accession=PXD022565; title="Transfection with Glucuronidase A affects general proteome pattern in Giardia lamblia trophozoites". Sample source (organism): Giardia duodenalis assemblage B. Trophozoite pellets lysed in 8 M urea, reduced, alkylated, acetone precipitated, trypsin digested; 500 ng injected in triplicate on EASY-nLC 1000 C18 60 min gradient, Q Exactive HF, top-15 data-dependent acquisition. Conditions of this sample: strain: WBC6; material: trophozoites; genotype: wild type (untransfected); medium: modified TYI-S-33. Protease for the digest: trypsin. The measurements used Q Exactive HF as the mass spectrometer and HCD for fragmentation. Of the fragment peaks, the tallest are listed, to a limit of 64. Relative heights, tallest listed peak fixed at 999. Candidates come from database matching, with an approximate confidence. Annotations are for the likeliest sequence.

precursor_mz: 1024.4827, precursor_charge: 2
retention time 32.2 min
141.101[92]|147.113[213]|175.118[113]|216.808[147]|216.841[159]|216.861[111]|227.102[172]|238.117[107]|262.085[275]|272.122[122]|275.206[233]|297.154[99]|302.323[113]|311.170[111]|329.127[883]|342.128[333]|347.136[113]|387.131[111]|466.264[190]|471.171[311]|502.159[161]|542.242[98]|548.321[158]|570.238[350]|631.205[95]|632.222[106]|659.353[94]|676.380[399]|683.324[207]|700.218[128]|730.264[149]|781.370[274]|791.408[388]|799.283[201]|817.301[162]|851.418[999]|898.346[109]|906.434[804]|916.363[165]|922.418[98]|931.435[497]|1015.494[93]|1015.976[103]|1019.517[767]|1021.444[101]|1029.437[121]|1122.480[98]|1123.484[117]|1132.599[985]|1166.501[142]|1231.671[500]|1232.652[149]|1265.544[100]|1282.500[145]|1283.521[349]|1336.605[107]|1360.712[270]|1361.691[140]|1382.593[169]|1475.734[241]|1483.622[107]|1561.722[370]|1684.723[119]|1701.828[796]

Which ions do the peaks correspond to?
y(1) 147.113
y(2) 275.206
y(4) 548.321
y(5) 676.380
y(6) 791.408
y(7) 906.434
y(8) 1019.517
y(9) 1132.599
y(10) 1231.671
y(11) 1360.712
y(12) 1475.734
y(14) 1701.828
y(14)^2 851.418
y(15)^2 931.435
b(3) 347.136
b(7) 817.301
b(8) 916.363
y(5)-NH3 659.353
b(3)-H2O 329.127
b(7)-H2O 799.283
b(13)-NH3 1483.622
parent-NH3^2 1015.976
int PE 227.102
int PED 342.128
int C(cam)PE 387.131
int PEDE 471.171
int C(cam)PED 502.159
int PEDEV 570.238
int PEDEVL 683.324

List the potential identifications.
{"VSC(cam)PEDEVLIDDQC(cam)IKK": 0.99}

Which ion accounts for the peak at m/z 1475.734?
m/z 1475.734 is assigned as y(12), that is, the last 12 residues (DEVLIDDQCIKK), charge 1+.

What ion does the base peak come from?
m/z 851.418 is assigned as y(14)^2, that is, the last 14 residues (PEDEVLIDDQCIKK), charge 2+.

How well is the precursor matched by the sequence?
The mass error is -4.6 ppm, as the calculated m/z is 1024.4874.

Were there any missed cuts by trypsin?
Missed sites: 1, after K16.